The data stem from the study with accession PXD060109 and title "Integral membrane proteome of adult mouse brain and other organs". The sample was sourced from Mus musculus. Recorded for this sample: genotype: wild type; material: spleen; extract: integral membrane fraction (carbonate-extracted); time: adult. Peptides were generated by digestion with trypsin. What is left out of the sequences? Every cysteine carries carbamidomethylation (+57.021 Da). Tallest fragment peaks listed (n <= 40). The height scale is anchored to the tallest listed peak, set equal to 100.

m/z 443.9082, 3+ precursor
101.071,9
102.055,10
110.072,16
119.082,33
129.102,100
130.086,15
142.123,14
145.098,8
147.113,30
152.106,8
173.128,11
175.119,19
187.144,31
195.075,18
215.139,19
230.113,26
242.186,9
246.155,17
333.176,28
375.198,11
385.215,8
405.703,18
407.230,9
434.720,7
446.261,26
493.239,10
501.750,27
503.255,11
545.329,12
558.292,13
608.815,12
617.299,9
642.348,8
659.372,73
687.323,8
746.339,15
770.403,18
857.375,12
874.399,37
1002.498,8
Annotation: 175.119 -> y1 +R | 246.155 -> y2 +A | 375.198 -> y3 +E | 503.255 -> y4 +Q | 617.299 -> y5 +N | 746.339 -> y6 +E | 874.399 -> y7 +Q | 1002.498 -> y8 +K | 501.750 -> y8^2 | 558.292 -> y9^2 +L | 608.815 -> y10^2 +T | 215.139 -> b2 +LT | 857.375 -> y7-NH3 | 493.239 -> y8-NH3^2 | 187.144 -> a2 | 101.071 -> imm Q | 102.055 -> imm E
Peptide matches:
* LTLKQENQEAR - firm
Mods: none; Molecular formula: C55H96N18O20; Bonds covered: 10 of 10; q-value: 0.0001; Source protein: T-cell surface glycoprotein CD4 (Cd4, P06332); Position in protein: 340-350; Precursor neutral mass: 1328.703 Da; Residues whose order the peaks leave open: none